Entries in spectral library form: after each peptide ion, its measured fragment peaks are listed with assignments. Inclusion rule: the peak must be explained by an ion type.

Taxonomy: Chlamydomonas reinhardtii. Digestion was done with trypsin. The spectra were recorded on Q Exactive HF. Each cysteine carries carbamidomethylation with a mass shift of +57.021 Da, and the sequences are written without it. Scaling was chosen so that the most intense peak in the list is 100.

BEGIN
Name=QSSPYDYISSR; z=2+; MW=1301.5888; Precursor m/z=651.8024
      M/Z intensity     label
-----------------------------
   136.08         3     imm Y
   175.12         6        y1
   233.13         8 internal-PY-CO
   261.12         3 internal-PY
   262.15         2        y2
   332.16         2    y3-NH3
   349.18        28        y3
   376.15        30 internal-PYD
   383.16         4    b4-NH3
   442.16         2 internal-YDY
   462.27        30        y4
   539.22         3 internal-PYDY
   546.22         3    b5-NH3
   607.32         1    y5-H2O
   625.33        61        y5
   722.35         4    y6-H2O
   740.36       100        y6
   885.41        12    y7-H2O
   903.42        83        y7
  1000.47        20        y8
END
P(correct): 99%